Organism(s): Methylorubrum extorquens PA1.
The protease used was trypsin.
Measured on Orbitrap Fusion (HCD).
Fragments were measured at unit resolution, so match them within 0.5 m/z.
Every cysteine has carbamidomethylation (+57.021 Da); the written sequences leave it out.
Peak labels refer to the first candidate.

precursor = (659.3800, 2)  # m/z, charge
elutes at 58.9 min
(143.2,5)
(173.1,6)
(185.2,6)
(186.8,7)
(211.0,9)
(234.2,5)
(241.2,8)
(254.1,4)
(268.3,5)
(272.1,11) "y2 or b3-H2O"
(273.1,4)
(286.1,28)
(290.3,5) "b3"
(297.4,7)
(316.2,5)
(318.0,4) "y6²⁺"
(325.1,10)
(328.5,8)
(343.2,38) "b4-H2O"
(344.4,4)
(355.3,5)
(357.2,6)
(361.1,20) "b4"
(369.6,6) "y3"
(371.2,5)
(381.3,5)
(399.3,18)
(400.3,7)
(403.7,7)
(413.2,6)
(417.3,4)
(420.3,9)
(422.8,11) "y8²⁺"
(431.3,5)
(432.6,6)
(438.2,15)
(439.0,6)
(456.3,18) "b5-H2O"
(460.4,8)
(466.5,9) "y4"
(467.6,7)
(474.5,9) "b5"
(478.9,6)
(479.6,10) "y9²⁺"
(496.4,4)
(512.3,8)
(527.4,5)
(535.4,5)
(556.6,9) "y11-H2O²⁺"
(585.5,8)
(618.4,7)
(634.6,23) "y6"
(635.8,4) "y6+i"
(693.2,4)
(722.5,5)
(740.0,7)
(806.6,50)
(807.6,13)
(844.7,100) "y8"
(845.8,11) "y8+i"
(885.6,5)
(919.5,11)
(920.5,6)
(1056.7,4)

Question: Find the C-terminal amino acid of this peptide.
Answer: Arginine (R).

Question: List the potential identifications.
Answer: STTALPLPAPPPR (prob. 99%)